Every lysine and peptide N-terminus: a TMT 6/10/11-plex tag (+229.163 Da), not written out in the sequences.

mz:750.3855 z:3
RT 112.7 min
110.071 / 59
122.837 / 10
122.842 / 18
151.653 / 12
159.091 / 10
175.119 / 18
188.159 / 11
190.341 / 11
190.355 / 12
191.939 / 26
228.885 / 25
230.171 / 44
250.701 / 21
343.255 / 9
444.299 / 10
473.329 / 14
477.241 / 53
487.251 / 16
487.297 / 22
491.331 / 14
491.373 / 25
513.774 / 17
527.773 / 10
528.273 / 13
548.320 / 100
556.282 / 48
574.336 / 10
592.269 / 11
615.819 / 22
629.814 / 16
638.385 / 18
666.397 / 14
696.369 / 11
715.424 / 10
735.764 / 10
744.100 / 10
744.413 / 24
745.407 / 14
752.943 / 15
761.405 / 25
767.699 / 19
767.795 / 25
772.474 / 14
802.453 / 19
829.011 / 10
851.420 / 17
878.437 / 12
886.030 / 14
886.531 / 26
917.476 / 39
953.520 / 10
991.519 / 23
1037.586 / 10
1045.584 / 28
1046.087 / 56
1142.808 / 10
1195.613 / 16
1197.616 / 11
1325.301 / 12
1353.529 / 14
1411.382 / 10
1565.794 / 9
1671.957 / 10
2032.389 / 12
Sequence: GTVSLDDHGFINTDPYLR - medium
Annotated peaks:
110.071 / 59 Imm-H
122.837 / 10 none
122.842 / 18 none
151.653 / 12 none
159.091 / 10 none
175.119 / 18 y1
188.159 / 11 none
190.341 / 11 none
190.355 / 12 none
191.939 / 26 none
228.885 / 25 none
230.171 / 44 cleaved tag
250.701 / 21 none
343.255 / 9 none
444.299 / 10 none
473.329 / 14 none
477.241 / 53 none
487.251 / 16 y8-18(2+)
487.297 / 22 none
491.331 / 14 none
491.373 / 25 none
513.774 / 17 none
527.773 / 10 b8(2+)
528.273 / 13 b8(2+)+i
548.320 / 100 y4
556.282 / 48 b9(2+)
574.336 / 10 b4
592.269 / 11 none
615.819 / 22 none
629.814 / 16 b10(2+)
638.385 / 18 none
666.397 / 14 none
696.369 / 11 none
715.424 / 10 none
735.764 / 10 none
744.100 / 10 none
744.413 / 24 none
745.407 / 14 none
752.943 / 15 none
761.405 / 25 none
767.699 / 19 none
767.795 / 25 none
772.474 / 14 none
802.453 / 19 b6
829.011 / 10 none
851.420 / 17 b14(2+)
878.437 / 12 y7
886.030 / 14 none
886.531 / 26 none
917.476 / 39 b7
953.520 / 10 none
991.519 / 23 y8
1037.586 / 10 none
1045.584 / 28 none
1046.087 / 56 none
1142.808 / 10 none
1195.613 / 16 y10
1197.616 / 11 none
1325.301 / 12 none
1353.529 / 14 none
1411.382 / 10 none
1565.794 / 9 none
1671.957 / 10 none
2032.389 / 12 none

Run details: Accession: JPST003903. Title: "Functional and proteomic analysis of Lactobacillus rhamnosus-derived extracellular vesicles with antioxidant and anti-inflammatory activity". This sample is of Lacticaseibacillus rhamnosus origin. Sample conditions: strain: BS-Pro-8 (KCTC 15876BP); material: bacterial vesicles (extracellular vesicles and cell-derived vesicles, pooled); method: TMT 6-plex, nano-LC C18, Orbitrap Exploris 480; tmt channels: extracellular vesicles and cell-derived vesicles. The enzyme used for digestion was trypsin. Fragmented by HCD.